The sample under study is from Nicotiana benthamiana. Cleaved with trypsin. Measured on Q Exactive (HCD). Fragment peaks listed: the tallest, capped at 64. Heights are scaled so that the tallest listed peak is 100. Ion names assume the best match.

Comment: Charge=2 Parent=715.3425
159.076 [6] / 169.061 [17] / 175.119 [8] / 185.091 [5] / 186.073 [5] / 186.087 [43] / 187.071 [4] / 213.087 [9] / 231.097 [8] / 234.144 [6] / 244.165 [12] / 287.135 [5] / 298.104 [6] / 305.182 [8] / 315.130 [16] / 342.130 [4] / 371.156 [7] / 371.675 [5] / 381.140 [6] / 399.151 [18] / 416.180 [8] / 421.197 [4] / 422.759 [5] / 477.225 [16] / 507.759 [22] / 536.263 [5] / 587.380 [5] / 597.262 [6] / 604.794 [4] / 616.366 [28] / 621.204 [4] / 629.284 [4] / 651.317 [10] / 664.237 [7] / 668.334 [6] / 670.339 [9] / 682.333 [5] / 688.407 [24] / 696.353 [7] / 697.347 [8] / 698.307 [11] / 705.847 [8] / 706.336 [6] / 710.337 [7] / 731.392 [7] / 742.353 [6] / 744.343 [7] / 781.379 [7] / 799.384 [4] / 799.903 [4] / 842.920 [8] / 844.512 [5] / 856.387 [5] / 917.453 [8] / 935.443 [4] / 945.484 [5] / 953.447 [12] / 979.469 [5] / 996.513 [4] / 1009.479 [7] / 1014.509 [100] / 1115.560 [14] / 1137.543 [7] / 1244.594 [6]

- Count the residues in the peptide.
  Length: 14 residues.

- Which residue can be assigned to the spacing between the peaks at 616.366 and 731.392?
  Subtraction gives 115.026, which matches the residue mass of aspartate (D) (115.027).

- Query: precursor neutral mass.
  1428.670 Da, from (m/z − 1.00728) × 2.

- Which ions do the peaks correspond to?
  - y2+, 234.144
- y3+, 305.182
- y6+, 616.366
- y7+, 731.392
- y9+, 917.453
- y10+, 1014.509
- y10++, 507.759
- y11+, 1115.560
- y12+, 1244.594
- b2+, 186.087
- b3+, 315.130
- b4+, 416.180
- b2-NH3+, 169.061
- b3-NH3+, 298.104
- b4-NH3+, 399.151
- a3+, 287.135
- precursor-H2O++, 706.336
- internal-AS, 159.076
- internal-DP-CO, 185.091
- internal-GE, 187.071
- internal-DP, 213.087
- internal-ET, 231.097
- internal-EDP, 342.130

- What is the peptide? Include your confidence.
  GQETPGEDPTLASK 0.99

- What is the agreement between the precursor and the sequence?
  Against the calculated m/z of 715.3439, the error is -2.0 ppm.

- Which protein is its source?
  Beta-xylosidase/alpha-L-arabinofuranosidase 2-like (LOC104214542, A0A1U7VL11, Nicotiana sylvestris), residues 182 to 195 (shared; other genes: 3).